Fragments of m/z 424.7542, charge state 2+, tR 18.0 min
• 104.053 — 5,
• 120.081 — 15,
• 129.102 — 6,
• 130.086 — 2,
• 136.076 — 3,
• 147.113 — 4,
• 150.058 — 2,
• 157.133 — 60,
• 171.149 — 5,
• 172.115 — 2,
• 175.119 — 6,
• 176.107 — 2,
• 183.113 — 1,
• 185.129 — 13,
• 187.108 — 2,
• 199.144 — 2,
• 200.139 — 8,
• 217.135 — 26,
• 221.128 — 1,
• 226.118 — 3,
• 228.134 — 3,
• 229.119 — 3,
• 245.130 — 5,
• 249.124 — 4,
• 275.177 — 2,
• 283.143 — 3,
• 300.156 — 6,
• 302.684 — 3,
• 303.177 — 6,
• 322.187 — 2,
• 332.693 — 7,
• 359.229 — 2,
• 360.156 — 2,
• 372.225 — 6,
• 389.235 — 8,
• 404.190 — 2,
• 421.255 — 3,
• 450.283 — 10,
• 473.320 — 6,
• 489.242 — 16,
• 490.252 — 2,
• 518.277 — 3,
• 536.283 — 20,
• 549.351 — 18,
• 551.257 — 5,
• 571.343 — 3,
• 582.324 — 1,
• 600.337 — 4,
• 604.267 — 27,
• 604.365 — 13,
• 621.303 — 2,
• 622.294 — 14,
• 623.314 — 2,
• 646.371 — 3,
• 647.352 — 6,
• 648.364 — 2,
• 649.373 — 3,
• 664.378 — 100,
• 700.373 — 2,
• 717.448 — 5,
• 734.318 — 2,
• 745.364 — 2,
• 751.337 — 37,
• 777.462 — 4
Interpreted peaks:
147.113 → y1 +K
450.283 → y3 +FR
549.351 → y4 +V
275.177 → y4++
664.378 → y5 +D
332.693 → y5++
185.129 → b2 +LA
300.156 → b3 +D
129.102 → y1-H2O
130.086 → y1-NH3
646.371 → y5-H2O
647.352 → y5-NH3
157.133 → a2
120.081 → imm(F)
Hits:
  LADVFRK (prob. 0.60)
  ALDVFRK (prob. 0.20)
  something else (prob. 0.20)
The peaks leave doubt about the order of one residue pair.

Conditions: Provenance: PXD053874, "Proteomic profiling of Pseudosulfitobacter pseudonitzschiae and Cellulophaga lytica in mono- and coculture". Organisms in this study: Cellulophaga lytica and Pseudosulfitobacter pseudonitzschiae. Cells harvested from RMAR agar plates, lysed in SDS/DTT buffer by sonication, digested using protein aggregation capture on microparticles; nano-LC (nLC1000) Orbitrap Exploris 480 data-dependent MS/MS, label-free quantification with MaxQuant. Conditions of this sample: material: cells from agar colonies; medium: RMAR agar (1.2% agar). For digestion, trypsin was used. These are HCD spectra acquired on Orbitrap Exploris 480.